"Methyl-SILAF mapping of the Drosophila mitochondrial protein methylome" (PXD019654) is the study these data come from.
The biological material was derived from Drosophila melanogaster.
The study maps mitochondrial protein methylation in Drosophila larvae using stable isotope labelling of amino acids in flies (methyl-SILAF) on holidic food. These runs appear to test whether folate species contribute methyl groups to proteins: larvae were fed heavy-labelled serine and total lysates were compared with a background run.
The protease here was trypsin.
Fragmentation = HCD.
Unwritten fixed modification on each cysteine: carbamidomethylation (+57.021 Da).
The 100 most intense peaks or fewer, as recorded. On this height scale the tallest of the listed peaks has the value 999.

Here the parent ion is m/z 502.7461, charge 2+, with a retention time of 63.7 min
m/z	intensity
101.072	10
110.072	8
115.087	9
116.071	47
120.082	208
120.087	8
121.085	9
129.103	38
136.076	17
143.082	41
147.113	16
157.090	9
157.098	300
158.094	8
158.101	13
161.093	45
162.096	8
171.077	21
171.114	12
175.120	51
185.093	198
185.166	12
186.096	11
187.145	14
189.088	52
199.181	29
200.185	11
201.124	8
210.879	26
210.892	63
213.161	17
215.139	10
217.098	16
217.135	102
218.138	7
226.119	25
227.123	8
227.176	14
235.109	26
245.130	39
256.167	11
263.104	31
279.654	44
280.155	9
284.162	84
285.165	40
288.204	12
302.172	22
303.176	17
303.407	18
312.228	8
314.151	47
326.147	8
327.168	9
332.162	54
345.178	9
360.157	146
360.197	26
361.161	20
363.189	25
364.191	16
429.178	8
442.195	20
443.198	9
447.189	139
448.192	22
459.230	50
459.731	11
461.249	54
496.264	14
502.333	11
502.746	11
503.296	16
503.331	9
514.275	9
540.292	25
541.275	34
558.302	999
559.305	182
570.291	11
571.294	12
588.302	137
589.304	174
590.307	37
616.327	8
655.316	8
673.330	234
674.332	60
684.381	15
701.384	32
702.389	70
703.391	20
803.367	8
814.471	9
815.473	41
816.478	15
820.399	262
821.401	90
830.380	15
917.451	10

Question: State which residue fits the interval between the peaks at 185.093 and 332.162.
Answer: The difference is 147.069, which corresponds to phenylalanine (F), residue mass 147.068.

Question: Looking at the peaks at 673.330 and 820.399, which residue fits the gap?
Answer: That is a gap of 147.069, so it matches phenylalanine (F) (residue mass 147.068).

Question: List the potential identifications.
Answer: SPFDPTGQR 0.99

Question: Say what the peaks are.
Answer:
ion	m/z
y1	175.120
y3	360.197
y4	461.249
y5	558.302
y5++	279.654
y6	673.330
y7	820.399
y8	917.451
y8++	459.230
b2	185.093
b3	332.162
b4	447.189
y5-H2O	540.292
y5-NH3	541.275
y6-H2O	655.316
y7-NH3	803.367
b3-H2O	314.151
b4-H2O	429.178
a2	157.098
prec++	502.746
PF-CO internal	217.135
FD-CO internal	235.109
PF internal	245.130
FD internal	263.104
PFD internal	360.157
Imm-Q	101.072
Imm-F	120.082
Imm-F 13C	121.085
a2 13C	158.101
b2 13C	186.096
PF-CO internal 13C	218.138
y5++ 13C	280.155
PFD internal 13C	361.161
b4 13C	448.192
y8++ 13C	459.731
y5 13C	559.305
y6 13C	674.332
y7 13C	821.401
Probably co-isolated: STILPQTDK (2+, m/z 501.78): y1 147.113, b2 189.088, b3 302.172, y3 363.189, y5 588.302, y6 701.384, y7 814.471